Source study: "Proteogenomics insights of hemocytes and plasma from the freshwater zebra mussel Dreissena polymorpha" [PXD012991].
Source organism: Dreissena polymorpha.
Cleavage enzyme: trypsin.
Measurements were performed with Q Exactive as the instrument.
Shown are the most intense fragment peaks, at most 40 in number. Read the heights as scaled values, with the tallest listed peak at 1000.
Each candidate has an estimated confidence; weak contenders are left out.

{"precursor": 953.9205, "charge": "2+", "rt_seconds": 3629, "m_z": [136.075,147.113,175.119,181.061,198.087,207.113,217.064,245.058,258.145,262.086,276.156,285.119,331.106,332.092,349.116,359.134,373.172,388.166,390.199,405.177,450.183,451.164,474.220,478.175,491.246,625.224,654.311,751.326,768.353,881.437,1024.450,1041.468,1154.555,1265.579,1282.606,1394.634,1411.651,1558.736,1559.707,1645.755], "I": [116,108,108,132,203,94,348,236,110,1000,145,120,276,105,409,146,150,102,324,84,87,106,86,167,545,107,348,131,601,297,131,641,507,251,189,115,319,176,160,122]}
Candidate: M(ox)NSFEQLC(cam)INYTNEK - 99%
Calculated mass: 1905.8237 Da
Precursor error: +1.4 ppm
Matched intensity: 87%
Backbone bonds with an ion: 13 of 14
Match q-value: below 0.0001
Protein: Myosin motor domain-containing protein (DPMN_026642, A0A9D4RDQ0)
Position in protein: 369-383
Protein's organism: Dreissena polymorpha
Precursor neutral mass: 1905.826 Da
Interpreted peaks: 262.086 = b2 | 1041.468 = y8 | 768.353 = y6 | 491.246 = y4 | 1154.555 = y9 | 349.116 = b3 | 654.311 = y5 | 390.199 = y3 | 1411.651 = y11 | 881.437 = y7 | 331.106 = b3-H2O | 1265.579 = y10-NH3 | 245.058 = b2-NH3 | 198.087 = b2-CH4SO | 1282.606 = y10 | 1558.736 = y12 | 478.175 = b4-H2O | 373.172 = y3-NH3 | 276.156 = y2 | 751.326 = y6-NH3 | 1024.450 = y8-NH3 | 1645.755 = y13 | 285.119 = b3-CH4SO | 136.075 = imm. Y | 1394.634 = y11-NH3 | 258.145 = y2-H2O | 147.113 = y1 | 625.224 = b5 | 332.092 = b3-NH3 | 388.166 = int C(cam)IN | 474.220 = y4-NH3 | 405.177 = int FEQ